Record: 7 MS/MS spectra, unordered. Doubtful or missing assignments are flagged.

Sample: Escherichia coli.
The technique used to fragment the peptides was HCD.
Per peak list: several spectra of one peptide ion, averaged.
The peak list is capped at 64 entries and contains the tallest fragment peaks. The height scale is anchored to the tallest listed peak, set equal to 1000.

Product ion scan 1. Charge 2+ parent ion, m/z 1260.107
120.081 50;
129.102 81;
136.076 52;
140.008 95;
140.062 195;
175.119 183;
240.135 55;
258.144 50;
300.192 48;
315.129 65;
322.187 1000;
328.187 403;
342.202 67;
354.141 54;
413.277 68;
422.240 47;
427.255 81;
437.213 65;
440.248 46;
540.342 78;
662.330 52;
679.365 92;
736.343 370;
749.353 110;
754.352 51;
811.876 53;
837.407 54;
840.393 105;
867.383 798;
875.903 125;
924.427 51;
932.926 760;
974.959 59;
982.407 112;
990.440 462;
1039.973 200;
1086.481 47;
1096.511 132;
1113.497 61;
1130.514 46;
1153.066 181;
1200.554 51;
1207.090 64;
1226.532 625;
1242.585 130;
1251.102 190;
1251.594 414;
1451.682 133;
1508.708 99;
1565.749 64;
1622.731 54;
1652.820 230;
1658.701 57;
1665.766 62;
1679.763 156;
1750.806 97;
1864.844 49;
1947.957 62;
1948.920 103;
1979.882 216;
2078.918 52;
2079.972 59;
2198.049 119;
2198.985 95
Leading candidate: VDILVN(+0.98)NAGGGGPKPFDMPMADFR - 90%; alternatively VDILVNN(+0.98)AGGGGPKPFDMPMADFR - 10%
The site of the modification is ambiguous.
Elemental formula: C111H171N29O34S2 | Matched intensity: 77% | From protein: 7alpha-hydroxysteroid dehydrogenase (hdhA, P0AET8) | Taxon: Escherichia coli
Explained peaks for the first candidate:
175.119,y1
322.187,y2
437.213,y3
736.343,y6
867.383,y7
982.407,y8
1226.532,y10
1451.682,y12
1508.708,y13
1622.731,y15
811.876,y15++
1679.763,y16
840.393,y16++
1750.806,y17
875.903,y17++
1864.844,y18
932.926,y18++
1979.882,y19
990.440,y19++
2078.918,y20
1039.973,y20++
1096.511,y21++
1153.066,y22++
328.187,b3
540.342,b5
1652.820,b17
2198.049,b22
300.192,a3
1251.102,p-H2O++
1251.594,p-NH3++
342.202,internal-DIL
120.081,imm F

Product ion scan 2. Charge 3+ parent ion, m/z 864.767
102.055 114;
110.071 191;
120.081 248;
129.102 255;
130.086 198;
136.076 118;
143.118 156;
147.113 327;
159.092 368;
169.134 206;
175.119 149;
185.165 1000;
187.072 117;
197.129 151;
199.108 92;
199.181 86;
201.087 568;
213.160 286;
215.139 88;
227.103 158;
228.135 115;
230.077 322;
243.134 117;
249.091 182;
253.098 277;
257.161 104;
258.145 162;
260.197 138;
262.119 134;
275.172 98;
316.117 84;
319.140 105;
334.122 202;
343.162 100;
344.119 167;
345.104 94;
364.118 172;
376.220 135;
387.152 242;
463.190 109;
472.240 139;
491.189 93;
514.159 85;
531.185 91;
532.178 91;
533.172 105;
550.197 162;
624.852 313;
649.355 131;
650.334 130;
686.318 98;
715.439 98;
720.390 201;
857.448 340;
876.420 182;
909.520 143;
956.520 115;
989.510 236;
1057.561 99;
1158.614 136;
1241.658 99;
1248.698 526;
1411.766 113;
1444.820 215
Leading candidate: VIN(+0.98)DN(+0.98)FGIIEGLM(+15.99)TTVHATTATQK - 90%
Elemental formula: C112H182N28O40S | Matched intensity: 37% | From protein: Glyceraldehyde-3-phosphate dehydrogenase A (gapA, P0A9B2) | Taxon: Escherichia coli
Explained peaks:
147.113,y1
275.172,y2
376.220,y3
649.355,y6
720.390,y7
857.448,y8
956.520,y9
1057.561,y10
1158.614,y11
213.160,b2
129.102,y1-H2O
130.086,y1-NH3
257.161,y2-H2O
258.145,y2-NH3
1241.658,y12-CH4SO
1411.766,y14-CH4SO
185.165,a2
102.055,imm E
110.071,imm H
120.081,imm F

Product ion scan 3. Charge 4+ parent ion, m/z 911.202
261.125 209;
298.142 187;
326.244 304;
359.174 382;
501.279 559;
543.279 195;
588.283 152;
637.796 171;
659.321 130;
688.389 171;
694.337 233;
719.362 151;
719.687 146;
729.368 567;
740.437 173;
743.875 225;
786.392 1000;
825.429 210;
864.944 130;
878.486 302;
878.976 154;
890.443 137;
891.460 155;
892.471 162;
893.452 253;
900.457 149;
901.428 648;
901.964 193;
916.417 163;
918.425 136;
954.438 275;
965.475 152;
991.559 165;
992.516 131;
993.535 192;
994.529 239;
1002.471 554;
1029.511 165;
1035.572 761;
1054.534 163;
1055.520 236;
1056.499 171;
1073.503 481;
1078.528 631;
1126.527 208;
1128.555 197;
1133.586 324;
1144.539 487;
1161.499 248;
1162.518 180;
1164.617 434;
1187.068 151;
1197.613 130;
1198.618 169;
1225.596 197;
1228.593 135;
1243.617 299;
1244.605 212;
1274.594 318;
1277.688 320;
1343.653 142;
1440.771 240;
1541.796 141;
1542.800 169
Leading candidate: VILVNSN(+0.98)PATIM(+15.99)TDPEMADATYIEPIHWEVVR - 45%; alternatively VILVN(+0.98)SNPATIM(+15.99)TDPEMADATYIEPIHWEVVR - 40%
The site of the modification is ambiguous.
From protein: Carbamoyl phosphate synthase large chain (carB, P00968) | Taxon: Escherichia coli
Explained peaks for the first candidate:
688.389,y5
825.429,y6
1035.572,y8
1164.617,y9
1277.688,y10
1440.771,y11
1541.796,y12
965.475,y16++
1078.528,y18++
719.362,y18+++
326.244,b3
892.471,b9-NH3
992.516,b10-H2O
993.535,b10-NH3
719.687,y18+++ 13C
994.529,b10-NH3 13C
1542.800,y12 13C

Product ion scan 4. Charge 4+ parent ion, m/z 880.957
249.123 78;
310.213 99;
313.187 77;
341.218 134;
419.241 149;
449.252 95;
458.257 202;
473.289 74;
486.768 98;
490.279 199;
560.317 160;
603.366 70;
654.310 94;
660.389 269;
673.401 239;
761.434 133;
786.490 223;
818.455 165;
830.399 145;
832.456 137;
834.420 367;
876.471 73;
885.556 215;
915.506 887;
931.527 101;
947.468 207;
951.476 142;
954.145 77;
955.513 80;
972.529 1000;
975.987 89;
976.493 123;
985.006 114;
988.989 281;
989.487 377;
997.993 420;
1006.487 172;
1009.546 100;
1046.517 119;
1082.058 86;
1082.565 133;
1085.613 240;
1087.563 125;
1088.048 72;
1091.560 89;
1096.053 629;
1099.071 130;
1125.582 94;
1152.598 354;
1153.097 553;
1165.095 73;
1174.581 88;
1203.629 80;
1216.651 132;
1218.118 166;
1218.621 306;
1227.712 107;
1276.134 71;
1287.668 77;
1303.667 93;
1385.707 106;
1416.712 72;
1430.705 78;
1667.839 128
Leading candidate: VFIEHNDNFRLPAN(+0.98)PETPVIMIGPGTGIAPFR - 70%; alternatively VFIEHN(+0.98)DNFRLPANPETPVIMIGPGTGIAPFR - 10%; alternatively VFIEHNDN(+0.98)FRLPANPETPVIMIGPGTGIAPFR - 10%
The site of the modification is ambiguous.
From protein: Sulfite reductase [NADPH] flavoprotein alpha-component (cysJ, P38038) | Taxon: Escherichia coli
Explained peaks for the first candidate:
419.241,y3
490.279,y4
603.366,y5
660.389,y6
761.434,y7
818.455,y8
915.506,y9
458.257,y9++
972.529,y10
486.768,y10++
1085.613,y11
1216.651,y12
1385.707,b11
1153.097,b20++
1218.621,b21++
1303.667,b23++
449.252,y9-H2O++
955.513,y10-NH3
989.487,b17-H2O++
310.213,internal-PVI

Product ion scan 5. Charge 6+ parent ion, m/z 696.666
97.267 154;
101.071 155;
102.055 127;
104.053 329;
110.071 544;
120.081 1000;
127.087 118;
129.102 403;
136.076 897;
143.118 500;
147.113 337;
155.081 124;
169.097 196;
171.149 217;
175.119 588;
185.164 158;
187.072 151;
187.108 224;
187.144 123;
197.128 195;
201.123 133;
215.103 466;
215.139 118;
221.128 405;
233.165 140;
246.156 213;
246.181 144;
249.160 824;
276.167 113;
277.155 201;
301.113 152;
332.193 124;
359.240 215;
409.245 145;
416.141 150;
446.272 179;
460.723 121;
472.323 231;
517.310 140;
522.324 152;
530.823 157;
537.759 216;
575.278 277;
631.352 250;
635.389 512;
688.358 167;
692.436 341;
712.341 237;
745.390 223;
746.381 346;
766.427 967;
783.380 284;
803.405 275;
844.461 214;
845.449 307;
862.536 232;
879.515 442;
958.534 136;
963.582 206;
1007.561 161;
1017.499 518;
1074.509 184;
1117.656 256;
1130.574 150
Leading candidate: VASGEAGGITQHIGAYHVETEN(+0.98)GMITFLDTPGHAAFTSMR - 60%
Explained peaks:
175.119,y1
712.341,y6
783.380,y7
460.723,y8++
1074.509,y10
537.759,y10++
143.118,a2
101.071,imm Q
102.055,imm E
104.053,imm M
110.071,imm H
120.081,imm F
136.076,imm Y

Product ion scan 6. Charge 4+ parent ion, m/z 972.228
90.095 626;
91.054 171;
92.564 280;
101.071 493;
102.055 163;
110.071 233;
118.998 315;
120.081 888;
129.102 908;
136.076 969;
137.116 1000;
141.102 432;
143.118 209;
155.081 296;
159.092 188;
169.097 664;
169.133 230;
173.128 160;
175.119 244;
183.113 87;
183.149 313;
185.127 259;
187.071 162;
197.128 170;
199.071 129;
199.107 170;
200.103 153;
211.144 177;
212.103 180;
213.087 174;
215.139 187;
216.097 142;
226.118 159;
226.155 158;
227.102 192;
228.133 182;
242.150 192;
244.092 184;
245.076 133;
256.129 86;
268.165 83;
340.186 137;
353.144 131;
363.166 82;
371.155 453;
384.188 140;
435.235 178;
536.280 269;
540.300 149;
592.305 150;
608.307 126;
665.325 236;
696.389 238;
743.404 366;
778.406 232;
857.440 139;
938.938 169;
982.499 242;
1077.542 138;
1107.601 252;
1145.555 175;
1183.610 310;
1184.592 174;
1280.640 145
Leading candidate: VCPIETPEGPNIGLIN(+0.98)SLSVYAQTNEYGFLETPYR - 25%; alternatively VCPIETPEGPN(+0.98)IGLINSLSVYAQTNEYGFLETPYR - 20%; alternatively VCPIETPEGPNIGLINSLSVYAQTN(+0.98)EYGFLETPYR - 15%
The site of the modification is ambiguous.
Explained peaks for the first candidate:
175.119,y1
435.235,y3
536.280,y4
665.325,y5
778.406,y6
982.499,y8
1145.555,y9
340.186,internal-PIE
363.166,internal-YAQ
608.307,internal-PEGPNI
101.071,imm Q
102.055,imm E
120.081,imm F
136.076,imm Y

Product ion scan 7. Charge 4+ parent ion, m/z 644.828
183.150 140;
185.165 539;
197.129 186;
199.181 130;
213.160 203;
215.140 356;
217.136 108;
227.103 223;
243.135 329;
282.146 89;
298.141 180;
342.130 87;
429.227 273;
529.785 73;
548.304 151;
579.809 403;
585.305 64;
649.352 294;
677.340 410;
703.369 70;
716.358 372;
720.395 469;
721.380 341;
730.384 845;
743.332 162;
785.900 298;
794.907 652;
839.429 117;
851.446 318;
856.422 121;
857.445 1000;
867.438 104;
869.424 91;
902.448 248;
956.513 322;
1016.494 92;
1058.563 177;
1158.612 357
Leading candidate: VIN(+0.98)DN(+0.98)FGIIEGLMTTVHATTATQK - 90%
Elemental formula: C112H182N28O39S | Matched intensity: 69% | From protein: Glyceraldehyde-3-phosphate dehydrogenase A (gapA, P0A9B2) | Taxon: Escherichia coli
Explained peaks:
548.304,y5
649.352,y6
720.395,y7
857.445,y8
429.227,y8++
956.513,y9
1158.612,y11
579.809,y11++
730.384,y14++
794.907,y15++
851.446,y16++
213.160,b2
703.369,y7-NH3
721.380,y14-H2O++
785.900,y15-H2O++
185.165,a2
215.140,internal-IE-CO
243.135,internal-IE